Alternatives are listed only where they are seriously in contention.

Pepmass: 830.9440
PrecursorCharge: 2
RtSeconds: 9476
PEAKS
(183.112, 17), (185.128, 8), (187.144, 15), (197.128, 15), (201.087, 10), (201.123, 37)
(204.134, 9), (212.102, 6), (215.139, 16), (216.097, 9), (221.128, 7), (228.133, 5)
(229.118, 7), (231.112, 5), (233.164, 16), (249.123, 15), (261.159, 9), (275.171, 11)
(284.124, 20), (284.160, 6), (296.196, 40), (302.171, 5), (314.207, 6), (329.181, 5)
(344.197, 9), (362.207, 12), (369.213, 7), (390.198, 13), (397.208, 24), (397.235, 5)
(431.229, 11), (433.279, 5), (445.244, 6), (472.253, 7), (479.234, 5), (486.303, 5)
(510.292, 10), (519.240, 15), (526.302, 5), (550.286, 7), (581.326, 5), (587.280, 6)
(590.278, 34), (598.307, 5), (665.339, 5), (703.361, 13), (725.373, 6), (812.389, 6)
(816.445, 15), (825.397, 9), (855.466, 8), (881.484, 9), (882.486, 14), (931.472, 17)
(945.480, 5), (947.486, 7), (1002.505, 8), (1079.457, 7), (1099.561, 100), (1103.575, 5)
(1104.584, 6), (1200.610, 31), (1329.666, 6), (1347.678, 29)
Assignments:
| m/z | ion |
|---|---|
| 204.134 | y2+ +GK |
| 275.171 | y3+ +A |
| 390.198 | y4+ +D |
| 519.240 | y5+ +E |
| 590.278 | y6+ +A |
| 703.361 | y7+ +I |
| 816.445 | y8+ +L |
| 931.472 | y9+ +D |
| 1002.505 | y10+ +A |
| 1099.561 | y11+ +P |
| 550.286 | y11++ |
| 1200.610 | y12+ +T |
| 1347.678 | y13+ +F |
| 201.123 | b2+ +VT |
| 314.207 | b3+ +I |
| 1329.666 | y13-H2O+ |
| 665.339 | y13-H2O++ |
| 183.112 | b2-H2O+ |
| 296.196 | b3-H2O+ |
| 185.128 | internal-IA |
| 187.144 | internal-TI-CO |
| 197.128 | internal-TI-H2O |
| 201.087 | internal-AE |
| 215.139 | internal-TI |
| 221.128 | internal-FT-CO |
| 229.118 | internal-DL |
| 231.112 | internal-FT-H2O |
| 233.164 | internal-IF-CO |
| 249.123 | internal-FT |
| 261.159 | internal-IF |
| 284.124 | internal-PAD |
| 344.197 | internal-TIF-H2O |
| 362.207 | internal-TIF |
| 397.208 | internal-PADL |
| 510.292 | internal-PADLI |
| 581.326 | internal-PADLIA |
Peptide: VTIFTPADLIAEDAGK, 99%
Modifications: none | Chemical formula: C75H121N17O25 | Monoisotopic mass: 1659.8720 Da | Intensity explained: 77% | Protein match: Sulfide-quinone reductase, putative (CT0876, Q8KE17) | Position in protein: 210-225

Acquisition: The sample was obtained from Chlorobaculum tepidum TLS. Sample details: material: whole cell lysate; time: 20 hours post incubation. Enzyme used for proteolysis: trypsin. Fragment ions were generated by HCD.